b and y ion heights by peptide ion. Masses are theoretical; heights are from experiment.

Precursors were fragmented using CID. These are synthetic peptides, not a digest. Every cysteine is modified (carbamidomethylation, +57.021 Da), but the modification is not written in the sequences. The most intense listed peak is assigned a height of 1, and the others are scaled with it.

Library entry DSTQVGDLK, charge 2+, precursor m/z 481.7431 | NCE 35
147.113 0.08 y1+, 203.066 0.14 b2+, 260.197 0.17 y2+, 266.160 0.01 y5++, 304.114 0.04 b3+
330.190 0.27 y6++, 375.224 0.17 y3+, 380.714 0.22 y7++, 424.230 0.10 y8++, 432.173 1.00 b4+
432.245 1.00 y4+, 531.241 0.86 b5+, 531.314 0.86 y5+, 588.262 0.08 b6+, 659.372 0.25 y6+
703.289 0.14 b7+, 760.420 0.35 y7+, 816.373 0.20 b8+, 847.452 0.01 y8+

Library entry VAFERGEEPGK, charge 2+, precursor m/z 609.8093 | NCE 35
171.113 0.01 b2+, 204.134 0.06 y2+, 301.187 0.52 y3+, 302.166 0.05 b5++, 308.650 0.01 y6++
318.181 0.01 b3+, 386.701 0.01 y7++, 395.198 0.01 b7++, 430.230 0.07 y4+, 447.224 0.01 b4+
451.222 0.02 y8++, 459.719 0.01 b8++, 508.246 0.01 b9++, 524.757 0.15 y9++, 536.757 0.01 b10++
559.272 0.01 y5+, 560.275 0.12 y10++, 603.325 0.03 b5+, 616.294 0.02 y6+, 660.346 0.02 b6+
772.395 0.07 y7+, 789.389 0.28 b7+, 901.437 0.03 y8+, 918.432 1.00 b8+, 1015.484 0.02 b9+
1048.506 0.06 y9+, 1072.506 0.12 b10+, 1119.543 0.01 y10+

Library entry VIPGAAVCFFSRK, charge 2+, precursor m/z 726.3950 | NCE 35
213.160 0.01 b2+, 303.214 0.01 y2+, 310.213 0.01 b3+, 367.234 0.01 b4+, 390.246 0.01 y3+
422.710 0.01 y6++, 438.271 0.01 b5+, 472.245 0.01 y7++, 509.308 0.01 b6+, 537.314 0.01 y4+
571.792 0.01 y10++, 608.377 0.01 b7+, 620.319 1.00 y11++, 653.342 0.01 b12++, 676.861 0.02 y12++
684.383 0.01 y5+, 768.407 0.01 b8+, 844.413 0.02 y6+, 915.476 0.01 b9+, 943.482 0.02 y7+
1014.519 0.01 y8+, 1062.544 0.01 b10+, 1085.556 0.01 y9+, 1142.578 0.01 y10+, 1149.576 0.01 b11+
1239.630 0.05 y11+, 1305.677 0.01 b12+

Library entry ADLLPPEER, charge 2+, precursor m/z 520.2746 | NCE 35
175.119 0.01 y1+, 187.071 0.01 b2+, 300.155 0.18 b3+, 304.162 0.01 y2+, 314.158 0.03 y5++
370.701 0.01 y6++, 413.239 0.57 b4+, 427.243 0.03 y7++, 433.204 0.01 y3+, 484.756 0.01 y8++
510.292 0.02 b5+, 530.257 0.01 y4+, 607.345 0.01 b6+, 627.310 1.00 y5+, 736.388 0.01 b7+
740.394 0.05 y6+, 853.478 0.01 y7+, 865.430 0.01 b8+, 968.505 0.01 y8+